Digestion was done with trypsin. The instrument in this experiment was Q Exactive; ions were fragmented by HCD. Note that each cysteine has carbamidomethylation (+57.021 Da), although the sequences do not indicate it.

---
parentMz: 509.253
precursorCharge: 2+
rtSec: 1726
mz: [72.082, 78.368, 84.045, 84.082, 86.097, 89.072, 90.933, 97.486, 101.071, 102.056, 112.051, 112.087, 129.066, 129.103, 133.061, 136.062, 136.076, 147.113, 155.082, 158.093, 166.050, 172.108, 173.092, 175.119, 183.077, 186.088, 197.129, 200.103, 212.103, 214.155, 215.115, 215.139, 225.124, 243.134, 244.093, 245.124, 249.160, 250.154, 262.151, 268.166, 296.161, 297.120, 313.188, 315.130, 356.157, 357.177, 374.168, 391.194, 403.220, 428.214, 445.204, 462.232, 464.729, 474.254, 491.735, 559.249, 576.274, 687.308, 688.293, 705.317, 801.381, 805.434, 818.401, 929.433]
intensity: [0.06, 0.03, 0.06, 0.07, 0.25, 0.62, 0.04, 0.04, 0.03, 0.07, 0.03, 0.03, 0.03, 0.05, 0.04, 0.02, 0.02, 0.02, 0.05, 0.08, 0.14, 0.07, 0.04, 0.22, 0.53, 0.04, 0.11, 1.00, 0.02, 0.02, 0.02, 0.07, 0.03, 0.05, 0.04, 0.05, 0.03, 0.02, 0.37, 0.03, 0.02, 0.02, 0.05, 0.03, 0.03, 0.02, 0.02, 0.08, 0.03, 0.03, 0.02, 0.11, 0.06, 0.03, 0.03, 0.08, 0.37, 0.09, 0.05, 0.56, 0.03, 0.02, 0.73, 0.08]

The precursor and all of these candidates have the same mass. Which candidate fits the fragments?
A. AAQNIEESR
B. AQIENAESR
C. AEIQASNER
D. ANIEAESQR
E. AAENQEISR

B, sequence AQIENAESR.

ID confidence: 99%
Identified fragments:
Imm-E-H2O: 84.045
Imm-L/I: 86.097
Imm-Q: 101.071
Imm-E: 102.056
Imm-R-NH3: 112.087
y1-NH3: 158.093
a2: 172.108
y1: 175.119
b2-NH3: 183.077
internal-NA: 186.088
b2: 200.103
internal-IE-CO: 215.139
internal-IE-H2O: 225.124
internal-IE: 243.134
internal-EN: 244.093
y2-NH3: 245.124
y2: 262.151
b3-NH3: 296.161
internal-ENA-H2O: 297.120
b3: 313.188
internal-ENA: 315.130
internal-IEN: 357.177
y3-NH3: 374.168
y3: 391.194
internal-IENA: 428.214
y4-NH3: 445.204
y4: 462.232
y8-H2O++: 464.729
y5-NH3: 559.249
y5: 576.274
y6-H2O: 687.308
y6-NH3: 688.293
y6: 705.317
y7-NH3: 801.381
y7: 818.401
y8-NH3: 929.433